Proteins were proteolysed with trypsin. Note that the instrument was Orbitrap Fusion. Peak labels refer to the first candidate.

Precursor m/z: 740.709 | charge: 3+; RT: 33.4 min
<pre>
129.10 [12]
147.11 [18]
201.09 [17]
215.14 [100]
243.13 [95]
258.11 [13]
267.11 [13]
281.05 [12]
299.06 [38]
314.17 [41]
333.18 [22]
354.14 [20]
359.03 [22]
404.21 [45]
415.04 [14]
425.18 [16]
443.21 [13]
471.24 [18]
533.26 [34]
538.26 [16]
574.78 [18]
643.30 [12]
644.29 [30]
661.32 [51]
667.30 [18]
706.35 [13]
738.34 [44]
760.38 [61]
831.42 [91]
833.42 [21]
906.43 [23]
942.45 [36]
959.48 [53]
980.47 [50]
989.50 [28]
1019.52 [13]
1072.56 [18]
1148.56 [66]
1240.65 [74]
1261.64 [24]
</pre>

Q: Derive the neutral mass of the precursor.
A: 2219.105 Da, from (m/z − 1.00728) × 3.

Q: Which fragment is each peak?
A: y1 +K = 147.11; y3 +GE = 333.18; y4 +A = 404.21; y5 +E = 533.26; y6 +Q = 661.32; y7 +V = 760.38; y8 +A = 831.42; y9 +Q = 959.48; y10 +I = 1072.56; y12 +PA = 1240.65; y19^2+ = 989.50; b2 +LE = 243.13; b3 +A = 314.17; b4 +E = 443.21; b9 = 980.47; b11 +PA = 1148.56; b11^2+ = 574.78; b12 +I = 1261.64; y1-H2O = 129.10; y6-H2O = 643.30; y6-NH3 = 644.29; y9-NH3 = 942.45; y9-H2O^2+ = 471.24; b8-H2O = 833.42; a2 = 215.14; internal-EA = 201.09; internal-QE = 258.11; internal-HE = 267.11; internal-SHE = 354.14; internal-ASHE = 425.18

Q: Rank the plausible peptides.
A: LEAELASHEPAIQAVQEAGEK
Match confidence: 99%
Not ruled out: none found